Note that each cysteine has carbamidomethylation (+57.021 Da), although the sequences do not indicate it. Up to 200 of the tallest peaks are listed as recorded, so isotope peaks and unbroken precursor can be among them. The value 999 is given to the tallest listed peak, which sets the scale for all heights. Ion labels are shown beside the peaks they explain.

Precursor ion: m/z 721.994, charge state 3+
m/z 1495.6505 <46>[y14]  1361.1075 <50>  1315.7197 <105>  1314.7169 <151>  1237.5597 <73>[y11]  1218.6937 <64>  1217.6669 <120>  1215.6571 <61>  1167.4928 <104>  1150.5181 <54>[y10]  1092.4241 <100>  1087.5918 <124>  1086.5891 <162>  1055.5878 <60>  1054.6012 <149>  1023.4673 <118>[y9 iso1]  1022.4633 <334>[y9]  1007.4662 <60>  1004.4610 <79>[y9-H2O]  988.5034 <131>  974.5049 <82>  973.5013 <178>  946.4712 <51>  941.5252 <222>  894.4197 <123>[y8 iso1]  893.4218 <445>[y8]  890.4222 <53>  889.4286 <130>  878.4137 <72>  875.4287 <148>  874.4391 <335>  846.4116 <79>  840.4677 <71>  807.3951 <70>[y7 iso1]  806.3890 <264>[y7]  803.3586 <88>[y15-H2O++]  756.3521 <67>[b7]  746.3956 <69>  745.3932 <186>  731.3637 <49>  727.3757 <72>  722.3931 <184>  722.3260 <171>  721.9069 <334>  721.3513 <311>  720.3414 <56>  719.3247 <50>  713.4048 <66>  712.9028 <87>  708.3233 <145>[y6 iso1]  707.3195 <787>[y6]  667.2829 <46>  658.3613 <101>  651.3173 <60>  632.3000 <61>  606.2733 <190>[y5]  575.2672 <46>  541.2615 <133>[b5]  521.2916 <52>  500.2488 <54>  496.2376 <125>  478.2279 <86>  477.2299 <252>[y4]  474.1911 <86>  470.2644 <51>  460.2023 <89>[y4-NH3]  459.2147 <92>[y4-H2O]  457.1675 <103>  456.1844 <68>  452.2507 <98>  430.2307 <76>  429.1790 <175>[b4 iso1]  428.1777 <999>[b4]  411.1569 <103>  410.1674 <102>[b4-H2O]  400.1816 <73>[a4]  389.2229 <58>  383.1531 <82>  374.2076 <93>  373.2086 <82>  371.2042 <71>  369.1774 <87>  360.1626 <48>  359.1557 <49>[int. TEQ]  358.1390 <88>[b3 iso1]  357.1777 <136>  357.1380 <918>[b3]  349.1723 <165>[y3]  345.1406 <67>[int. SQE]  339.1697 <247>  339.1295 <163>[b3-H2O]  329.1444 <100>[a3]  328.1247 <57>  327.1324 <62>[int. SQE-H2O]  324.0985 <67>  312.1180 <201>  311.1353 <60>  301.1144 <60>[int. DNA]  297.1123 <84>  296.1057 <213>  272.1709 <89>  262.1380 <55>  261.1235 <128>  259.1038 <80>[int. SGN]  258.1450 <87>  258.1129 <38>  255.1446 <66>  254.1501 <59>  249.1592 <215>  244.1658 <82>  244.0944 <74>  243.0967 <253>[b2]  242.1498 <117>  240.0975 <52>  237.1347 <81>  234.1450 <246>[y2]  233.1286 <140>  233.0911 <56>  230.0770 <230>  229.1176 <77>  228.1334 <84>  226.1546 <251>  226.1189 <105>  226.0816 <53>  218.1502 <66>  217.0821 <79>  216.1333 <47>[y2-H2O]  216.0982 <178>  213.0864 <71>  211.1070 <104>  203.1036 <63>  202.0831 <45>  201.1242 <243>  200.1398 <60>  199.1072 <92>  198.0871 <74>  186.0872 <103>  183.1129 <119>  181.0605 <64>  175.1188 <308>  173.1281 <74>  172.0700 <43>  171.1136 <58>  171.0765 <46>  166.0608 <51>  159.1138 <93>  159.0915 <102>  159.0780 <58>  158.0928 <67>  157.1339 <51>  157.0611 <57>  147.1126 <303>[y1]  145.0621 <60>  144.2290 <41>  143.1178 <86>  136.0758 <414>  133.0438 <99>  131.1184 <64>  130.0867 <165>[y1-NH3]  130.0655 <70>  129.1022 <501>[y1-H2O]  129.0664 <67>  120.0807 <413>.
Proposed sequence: [+27.9949]-VDNALQSGNSQESVTEQDSK (prob. 85%)
Calculated monoisotopic mass: 2162.9564 Da; Matched intensity: 38%; Cleavages seen: 17 of 19; Precursor neutral mass: 2162.960 Da

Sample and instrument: Species sampled: Homo sapiens. Serum diluted in 8 M urea, reduced (DTT), alkylated (IAA), trypsin digested, SepPak desalted; 500 ng on EASY-nLC 1200 with 40 cm C18 column, Q Exactive HF, data-dependent top-15 HCD. Experimental condition: material: serum; clinical group: HLA-conferred type 1 diabetes risk; time: time of delivery. Proteolysis was carried out with trypsin. Instrument: Q Exactive HF, HCD.